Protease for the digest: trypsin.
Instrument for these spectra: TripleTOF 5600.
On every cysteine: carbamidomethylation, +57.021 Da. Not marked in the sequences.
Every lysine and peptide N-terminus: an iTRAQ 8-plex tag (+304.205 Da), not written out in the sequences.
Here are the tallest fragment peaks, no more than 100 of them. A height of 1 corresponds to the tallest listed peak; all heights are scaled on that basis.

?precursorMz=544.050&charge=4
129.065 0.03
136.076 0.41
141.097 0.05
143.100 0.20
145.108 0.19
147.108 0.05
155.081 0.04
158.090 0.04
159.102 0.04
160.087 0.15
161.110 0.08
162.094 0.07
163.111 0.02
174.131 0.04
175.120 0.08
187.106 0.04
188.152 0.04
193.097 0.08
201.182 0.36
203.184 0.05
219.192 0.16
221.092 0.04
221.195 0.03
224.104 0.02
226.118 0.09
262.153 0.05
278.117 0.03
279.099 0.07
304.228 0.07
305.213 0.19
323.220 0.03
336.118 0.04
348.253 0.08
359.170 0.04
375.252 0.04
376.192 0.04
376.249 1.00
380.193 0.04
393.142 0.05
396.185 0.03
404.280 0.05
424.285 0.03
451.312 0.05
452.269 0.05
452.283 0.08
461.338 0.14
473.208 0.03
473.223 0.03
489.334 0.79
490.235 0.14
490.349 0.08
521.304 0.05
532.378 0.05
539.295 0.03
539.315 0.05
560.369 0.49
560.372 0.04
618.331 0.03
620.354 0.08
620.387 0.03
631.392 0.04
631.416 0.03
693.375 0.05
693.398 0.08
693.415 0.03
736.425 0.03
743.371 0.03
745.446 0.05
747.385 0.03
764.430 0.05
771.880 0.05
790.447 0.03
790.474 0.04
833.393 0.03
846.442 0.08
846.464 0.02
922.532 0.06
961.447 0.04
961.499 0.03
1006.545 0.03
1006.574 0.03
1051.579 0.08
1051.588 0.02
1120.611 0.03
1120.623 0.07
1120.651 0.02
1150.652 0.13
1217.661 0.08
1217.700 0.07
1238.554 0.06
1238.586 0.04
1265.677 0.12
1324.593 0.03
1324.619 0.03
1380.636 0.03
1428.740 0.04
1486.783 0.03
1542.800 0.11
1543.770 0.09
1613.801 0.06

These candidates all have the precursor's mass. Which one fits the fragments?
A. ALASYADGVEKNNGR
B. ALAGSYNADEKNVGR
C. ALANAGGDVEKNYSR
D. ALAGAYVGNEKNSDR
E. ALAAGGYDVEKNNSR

Answer E: ALAAGGYDVEKNNSR.

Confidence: confident
Peak labels:
129.07 → internal-AG
136.08 → imm Y
158.09 → y_1-NH3+
175.12 → y_1+
193.10 → internal-GY-CO
221.09 → internal-GY
262.15 → y_2+
279.10 → internal-YD
305.21 → whole tag
336.12 → internal-GYD
348.25 → a_1+
359.17 → y_3-NH3+
376.19 → y_3+
376.25 → b_1+
393.14 → internal-GGYD
461.34 → a_2+
473.21 → y_4-NH3+
489.33 → b_2+
490.24 → y_4+
532.38 → a_3+
560.37 → b_3+
631.42 → b_4+
743.37 → y_10++
745.45 → b_6+
771.88 → y_11++
922.53 → y_5+
1051.58 → y_6+
1150.65 → y_7+
1265.68 → y_8+
1428.74 → y_9+
1542.80 → y_11+
1613.80 → y_12+